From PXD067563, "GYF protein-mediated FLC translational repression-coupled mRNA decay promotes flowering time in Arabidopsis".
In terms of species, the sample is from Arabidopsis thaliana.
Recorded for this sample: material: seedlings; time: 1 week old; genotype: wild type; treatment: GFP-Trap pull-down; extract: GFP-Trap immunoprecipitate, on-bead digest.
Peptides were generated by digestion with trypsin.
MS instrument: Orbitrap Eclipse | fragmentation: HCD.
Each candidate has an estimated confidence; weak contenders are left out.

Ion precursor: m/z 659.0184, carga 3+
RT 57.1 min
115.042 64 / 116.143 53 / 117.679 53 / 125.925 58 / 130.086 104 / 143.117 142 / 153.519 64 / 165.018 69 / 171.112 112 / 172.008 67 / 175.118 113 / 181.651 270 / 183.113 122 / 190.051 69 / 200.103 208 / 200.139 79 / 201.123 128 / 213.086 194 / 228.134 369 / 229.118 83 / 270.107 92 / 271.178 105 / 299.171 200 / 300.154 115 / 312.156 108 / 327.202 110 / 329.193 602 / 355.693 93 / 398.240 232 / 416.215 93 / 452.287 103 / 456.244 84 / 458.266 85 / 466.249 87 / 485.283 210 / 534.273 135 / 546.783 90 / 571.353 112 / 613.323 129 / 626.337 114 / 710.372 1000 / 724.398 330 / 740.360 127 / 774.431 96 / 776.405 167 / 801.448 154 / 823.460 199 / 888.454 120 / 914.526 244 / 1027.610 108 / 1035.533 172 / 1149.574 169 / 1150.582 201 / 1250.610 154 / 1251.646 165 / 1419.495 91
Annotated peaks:
175.118	y1
329.193	y3
466.249	y4
613.323	y5
710.372	y6
355.693	y6 2+
823.460	y7
1035.533	y9
546.783	y10 2+
1149.574	y11
1250.610	y12
228.134	b3
327.202	b4
398.240	b5
200.139	a3
143.117	int VA-CO
171.112	int VA
183.113	int VT-H2O
201.123	int VT
213.086	int PD
229.118	int VE
270.107	int GPD
300.154	int AVE
1150.582	y11 isotope
Top hit: AGVVAVEVTGGPDIPFHPGR
Conf.: firm, 99%
Close rivals: none close
PTMs: none; Theoretical neutral mass: 1974.0323 Da; Mass error: +0.5 ppm; Share of listed intensity explained: 54%; Bonds covered: 13 of 19; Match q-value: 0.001; Observed mass: 1974.033 Da; Order not fixed by the main ion series: A1-V3, V6-V8, P12-D13, P18-G19